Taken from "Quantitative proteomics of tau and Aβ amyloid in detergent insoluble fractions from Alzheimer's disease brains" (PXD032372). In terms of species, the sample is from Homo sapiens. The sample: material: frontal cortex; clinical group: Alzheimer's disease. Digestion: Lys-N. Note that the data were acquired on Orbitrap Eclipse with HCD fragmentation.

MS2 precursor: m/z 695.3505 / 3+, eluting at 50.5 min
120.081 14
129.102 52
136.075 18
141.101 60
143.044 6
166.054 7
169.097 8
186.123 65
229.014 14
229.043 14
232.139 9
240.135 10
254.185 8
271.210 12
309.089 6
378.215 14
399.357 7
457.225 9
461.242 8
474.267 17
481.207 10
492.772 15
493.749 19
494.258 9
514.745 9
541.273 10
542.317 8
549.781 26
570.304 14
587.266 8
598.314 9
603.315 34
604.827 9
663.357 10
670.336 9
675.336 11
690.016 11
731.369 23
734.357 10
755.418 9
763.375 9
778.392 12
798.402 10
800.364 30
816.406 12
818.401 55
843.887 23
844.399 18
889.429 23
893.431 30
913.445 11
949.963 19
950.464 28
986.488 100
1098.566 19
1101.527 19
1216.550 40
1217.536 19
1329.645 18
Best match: (cam)-KIVYGHLDDPASQEIERG
Chance of being right: 0.60
Other contenders: K(cam)IVYGHLDDPASQEIERG (0.30)
The site of the modification is ambiguous.
Measured neutral mass: 2083.030 Da
Explained peaks, taking the likeliest candidate: {"y2": 232.139, "y4": 474.267, "y5": 603.315, "y6": 731.369, "y7": 818.401, "y8": 889.429, "y9": 986.488, "y9++": 493.749, "y10": 1101.527, "y11": 1216.550, "y12": 1329.645, "y15++": 843.887, "y16++": 893.431, "y17++": 949.963, "b1": 186.123, "b6": 755.418, "b6++": 378.215, "b9": 1098.566, "b9++": 549.781, "b10++": 598.314, "b2-H2O++": 141.101, "b9-NH3++": 541.273, "a2": 271.210, "internal-PA": 169.097, "internal-HLDD": 481.207, "imm. Y": 136.075, "y17++ isotope": 950.464}